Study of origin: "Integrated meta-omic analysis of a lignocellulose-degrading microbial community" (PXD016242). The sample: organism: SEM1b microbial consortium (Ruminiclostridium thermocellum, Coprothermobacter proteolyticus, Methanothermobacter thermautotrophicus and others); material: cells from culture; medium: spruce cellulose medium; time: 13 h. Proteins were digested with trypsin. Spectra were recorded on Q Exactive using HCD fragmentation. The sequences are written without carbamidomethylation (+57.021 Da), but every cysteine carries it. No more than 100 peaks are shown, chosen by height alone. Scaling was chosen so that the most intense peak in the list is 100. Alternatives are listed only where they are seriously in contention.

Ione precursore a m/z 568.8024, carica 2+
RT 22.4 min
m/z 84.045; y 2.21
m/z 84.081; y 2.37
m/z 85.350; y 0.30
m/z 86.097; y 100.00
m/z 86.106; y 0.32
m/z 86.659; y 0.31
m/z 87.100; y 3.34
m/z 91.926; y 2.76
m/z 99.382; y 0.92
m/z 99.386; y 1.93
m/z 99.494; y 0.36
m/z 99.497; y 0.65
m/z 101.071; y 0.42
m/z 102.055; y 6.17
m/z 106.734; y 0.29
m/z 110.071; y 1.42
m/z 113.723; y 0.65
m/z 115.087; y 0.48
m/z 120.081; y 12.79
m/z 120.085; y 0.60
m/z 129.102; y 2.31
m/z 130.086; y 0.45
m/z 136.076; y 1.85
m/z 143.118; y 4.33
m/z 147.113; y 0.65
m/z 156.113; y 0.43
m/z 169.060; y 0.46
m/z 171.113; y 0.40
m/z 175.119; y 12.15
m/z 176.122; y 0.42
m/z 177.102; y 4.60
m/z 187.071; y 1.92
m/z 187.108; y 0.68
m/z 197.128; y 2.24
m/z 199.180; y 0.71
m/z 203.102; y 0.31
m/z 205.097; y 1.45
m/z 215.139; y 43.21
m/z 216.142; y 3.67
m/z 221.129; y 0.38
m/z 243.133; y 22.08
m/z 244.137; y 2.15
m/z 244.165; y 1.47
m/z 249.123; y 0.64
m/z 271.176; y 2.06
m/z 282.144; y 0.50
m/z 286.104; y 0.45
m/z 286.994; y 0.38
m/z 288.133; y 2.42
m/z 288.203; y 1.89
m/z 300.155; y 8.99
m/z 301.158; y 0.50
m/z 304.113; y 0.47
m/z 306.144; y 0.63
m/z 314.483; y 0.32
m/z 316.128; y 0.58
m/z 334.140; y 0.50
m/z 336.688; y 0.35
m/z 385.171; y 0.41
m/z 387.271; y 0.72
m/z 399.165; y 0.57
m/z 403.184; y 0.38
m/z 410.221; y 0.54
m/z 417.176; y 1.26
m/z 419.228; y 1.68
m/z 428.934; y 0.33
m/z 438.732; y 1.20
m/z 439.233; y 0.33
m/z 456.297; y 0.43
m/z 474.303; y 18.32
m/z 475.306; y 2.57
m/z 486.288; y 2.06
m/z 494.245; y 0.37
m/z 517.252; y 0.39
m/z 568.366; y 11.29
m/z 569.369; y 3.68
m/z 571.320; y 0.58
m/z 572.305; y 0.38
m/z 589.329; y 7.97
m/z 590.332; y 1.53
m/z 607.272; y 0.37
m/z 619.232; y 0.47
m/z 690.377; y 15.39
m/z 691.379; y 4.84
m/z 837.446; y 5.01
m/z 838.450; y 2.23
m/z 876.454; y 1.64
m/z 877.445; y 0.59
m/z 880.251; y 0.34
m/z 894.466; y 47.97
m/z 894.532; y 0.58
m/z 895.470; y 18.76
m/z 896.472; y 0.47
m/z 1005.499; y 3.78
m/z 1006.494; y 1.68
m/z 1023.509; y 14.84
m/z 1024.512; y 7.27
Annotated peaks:
y(1) +R: 175.12
y(2) +I: 288.20
y(3) +V: 387.27
y(4) +S: 474.30
y(5) +D: 589.33
y(6) +T: 690.38
y(7) +F: 837.45
y(7)++: 419.23
y(8) +G: 894.47
y(9) +E: 1023.51
b(2) +IE: 243.13
b(3) +G: 300.16
y(2)-NH3: 271.18
y(4)-H2O: 456.30
y(5)-H2O: 571.32
y(5)-NH3: 572.31
y(6)-H2O++: 336.69
y(7)-H2O++: 410.22
y(8)-H2O: 876.45
y(8)-NH3: 877.45
y(8)-H2O++: 438.73
y(9)-H2O: 1005.50
b(3)-H2O: 282.14
a(2): 215.14
internal EG-H2O: 169.06
internal GF-CO: 177.10
internal EG: 187.07
internal SV: 187.11
internal GF: 205.10
internal FT-CO: 221.13
internal FT: 249.12
internal TDS-H2O: 286.10
internal GFT-H2O: 288.13
internal TDS: 304.11
internal GFT: 306.14
internal EGF-H2O: 316.13
internal EGF: 334.14
internal TDSV: 403.18
imm E-H2O: 84.05
imm L/I: 86.10
imm E: 102.06
imm F: 120.08
imm L/I iso1: 87.10
y(1) iso1: 176.12
a(2) iso1: 216.14
b(2) iso1: 244.14
b(3) iso1: 301.16
y(8)-H2O++ iso1: 439.23
y(4) iso1: 475.31
y(5) iso1: 590.33
y(6) iso1: 691.38
y(7) iso1: 838.45
y(8) iso1: 895.47
y(8) iso2: 896.47
y(9)-H2O iso1: 1006.49
y(9) iso1: 1024.51
Peptide: IEGFTDSVIR
Probability correct: 0.99
Bond coverage: 9 of 9
Source protein: Aminotransferase (Cthe_2793, A3DJ63)
Position in protein: 8-17
Protein's organism: Acetivibrio thermocellus
Measured neutral mass: 1135.590 Da